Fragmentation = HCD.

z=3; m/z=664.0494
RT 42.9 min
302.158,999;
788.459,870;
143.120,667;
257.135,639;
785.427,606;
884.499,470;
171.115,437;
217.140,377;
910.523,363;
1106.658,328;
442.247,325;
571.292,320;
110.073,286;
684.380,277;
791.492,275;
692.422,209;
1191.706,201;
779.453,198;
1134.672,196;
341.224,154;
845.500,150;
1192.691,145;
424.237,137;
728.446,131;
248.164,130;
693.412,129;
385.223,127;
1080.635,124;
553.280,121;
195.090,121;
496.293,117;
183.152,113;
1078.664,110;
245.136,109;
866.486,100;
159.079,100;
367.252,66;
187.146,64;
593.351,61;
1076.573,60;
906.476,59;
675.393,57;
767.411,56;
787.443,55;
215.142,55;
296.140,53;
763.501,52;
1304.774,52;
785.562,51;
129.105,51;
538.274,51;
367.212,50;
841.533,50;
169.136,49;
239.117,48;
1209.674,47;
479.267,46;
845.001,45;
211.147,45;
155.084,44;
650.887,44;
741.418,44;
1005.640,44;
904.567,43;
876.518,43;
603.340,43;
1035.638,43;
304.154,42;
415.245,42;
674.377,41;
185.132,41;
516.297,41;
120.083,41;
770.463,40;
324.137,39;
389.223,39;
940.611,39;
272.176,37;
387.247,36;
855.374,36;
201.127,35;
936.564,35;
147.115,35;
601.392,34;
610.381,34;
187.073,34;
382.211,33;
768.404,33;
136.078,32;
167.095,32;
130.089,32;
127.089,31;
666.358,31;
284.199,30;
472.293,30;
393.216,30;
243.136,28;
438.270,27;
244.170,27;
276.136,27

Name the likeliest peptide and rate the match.
GLMLPLREPVVTLEGHTK
Chance of being right: 0.99

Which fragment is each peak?
imm H = 110.073; y1-H2O = 129.105; y1-NH3 = 130.089; a2 = 143.120; y1 = 147.115; int EG-CO = 159.079; int GH-CO = 167.095; b2 = 171.115; int LP-CO = 183.152; int EG = 187.073; int TL-CO = 187.146; int GH = 195.090; int VT = 201.127; int LP = 211.147; int TL = 215.142; int LM-CO = 217.140; int HT = 239.117; int LE = 243.136; int LM = 245.136; y2 = 248.164; int GHT = 296.140; b3 = 302.158; int EGH = 324.137; y3-H2O = 367.212; int PLR = 367.252; y3 = 385.223; a4 = 387.247; y7++ = 393.216; b4 = 415.245; y4-H2O = 424.237; y4 = 442.247; int PLRE = 496.293; y5-H2O = 553.280; y5 = 571.292; int PLREP = 593.351; y12-H2O++ = 674.377; y6 = 684.380; int PLREPV = 692.422; y7-H2O = 767.411; y7-NH3 = 768.404; y14-H2O++ = 779.453; y7 = 785.427; y14++ = 788.459; y15++ = 845.001; y8-H2O = 866.486; y8 = 884.499; b8 = 910.523; a10 = 1078.664; b10 = 1106.658; y11 = 1209.674

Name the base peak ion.
That peak, m/z 302.158, is b3: the first 3 residues (GLM), charge 1+.